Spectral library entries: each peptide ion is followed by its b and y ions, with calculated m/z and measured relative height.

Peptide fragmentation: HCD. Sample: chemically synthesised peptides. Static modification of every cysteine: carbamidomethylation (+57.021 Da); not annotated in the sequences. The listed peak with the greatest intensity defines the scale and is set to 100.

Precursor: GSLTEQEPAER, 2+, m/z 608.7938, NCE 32
145.061 4 b2
175.119 14 y1
258.145 8 b3
304.162 4 y2
359.193 16 b4
365.180 3 y6(2+)
375.199 3 y3
429.701 1 y7(2+)
472.251 100 y4
480.225 5 y8(2+)
488.235 3 b5
536.767 2 y9(2+)
580.283 2 y10(2+)
601.294 44 y5
729.353 68 y6
745.336 2 b7
858.395 57 y7
959.443 56 y8
1072.527 3 y9

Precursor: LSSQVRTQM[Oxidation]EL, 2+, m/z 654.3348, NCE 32
132.102 21 y1
201.123 72 b2
261.145 15 y2
408.180 34 y3
416.214 24 b4
524.266 20 b9(2+)
588.788 16 b10(2+)
671.383 38 b6
772.431 18 b7
793.387 98 y6
892.456 82 y7
900.490 54 b8
1020.514 34 y8
1047.525 43 b9
1107.546 100 y9
1176.568 21 b10
1194.578 64 y10

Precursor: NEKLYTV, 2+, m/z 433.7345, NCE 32
118.086 100 y1
219.134 65 y2
244.093 17 b2
372.188 12 b3
382.197 13 y3
485.272 35 b4
623.376 19 y5
648.335 21 b5
749.383 10 b6
752.419 8 y6

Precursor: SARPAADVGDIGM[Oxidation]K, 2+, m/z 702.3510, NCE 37
147.113 14 y1
159.076 3 b2
294.148 8 y2
315.178 18 b3
351.170 8 y3
384.704 3 b8(2+)
464.254 7 y4
470.728 5 b10(2+)
554.305 4 b6
669.331 38 b7
768.400 4 b8
825.421 6 b9
940.448 100 b10
1053.532 6 b11
1089.525 3 y11
1110.554 19 b12

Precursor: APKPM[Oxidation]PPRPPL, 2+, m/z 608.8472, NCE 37
132.102 3 y1
169.097 29 b2
229.155 5 y2
297.192 19 b3
326.207 12 y3
338.711 9 y6(2+)
394.245 2 b4
460.755 18 y8(2+)
482.309 3 y4
524.802 17 y9(2+)
541.280 5 b5
573.329 6 y10(2+)
579.361 7 y5
676.414 80 y6
823.449 9 y7
920.502 100 y8
1048.597 11 y9

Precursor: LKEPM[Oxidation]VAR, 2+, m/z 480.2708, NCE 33
175.119 30 y1
242.186 35 b2
246.156 8 y2
295.160 12 y5(2+)
345.224 5 y3
371.229 39 b3
423.729 19 y7(2+)
492.260 5 y4
589.313 100 y5
714.385 3 b6
718.355 66 y6
846.450 7 y7

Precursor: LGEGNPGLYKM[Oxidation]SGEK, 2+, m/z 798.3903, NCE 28
420.209 7 y4
471.220 29 b5
563.284 29 y10(2+)
567.244 7 y5
620.306 14 y11(2+)
648.816 21 y12(2+)
713.338 21 y13(2+)
741.848 21 y14(2+)
858.403 21 y7
1029.536 7 b10
1125.561 100 y10

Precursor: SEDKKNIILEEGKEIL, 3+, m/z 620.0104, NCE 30
132.102 100 y1
217.082 62 b2
245.186 29 y2
332.109 12 b3
408.217 39 b7(2+)
464.759 65 b8(2+)
465.761 14 y8(2+)
502.324 7 y4
521.301 19 b9(2+)
522.303 8 y9(2+)
559.345 36 y5
585.822 10 b10(2+)
650.343 12 b11(2+)
688.388 40 y6
702.342 17 b6
742.901 21 b13(2+)
807.423 77 b14(2+)
815.426 59 b7
817.430 58 y7
821.475 11 y14(2+)
863.965 29 b15(2+)
928.510 47 b8
930.514 73 y8

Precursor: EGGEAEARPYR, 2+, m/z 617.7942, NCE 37
175.119 74 y1
187.071 52 b2
244.093 27 b3
331.690 100 y5(2+)
338.182 5 y2
373.135 10 b4
396.212 6 y6(2+)
431.730 65 y7(2+)
435.235 90 y3
444.173 7 b5
496.251 6 y8(2+)
524.762 13 y9(2+)
553.273 97 y10(2+)
573.215 4 b6
591.336 3 y4
644.252 1 b7
662.373 12 y5
800.353 17 b8
862.453 5 y7
897.406 2 b9
1048.517 1 y9
1060.469 14 b10
1105.538 1 y10

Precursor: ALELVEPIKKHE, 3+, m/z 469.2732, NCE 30
148.060 12 y1
185.128 38 b2
285.119 21 y2
314.171 7 b3
376.227 30 y6(2+)
413.214 6 y3
440.748 10 y7(2+)
490.282 25 y8(2+)
541.309 9 y4
546.824 52 y9(2+)
611.346 100 y10(2+)
654.393 4 y5
667.888 7 y11(2+)
751.446 45 y6
880.489 13 y7
979.557 10 y8

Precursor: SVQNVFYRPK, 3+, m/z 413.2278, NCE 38
147.113 33 y1
187.108 21 b2
244.166 40 y2
315.166 5 b3
355.703 4 y5(2+)
400.267 22 y3
429.209 3 b4
563.330 84 y4
710.398 100 y5
809.467 29 y6
923.510 15 y7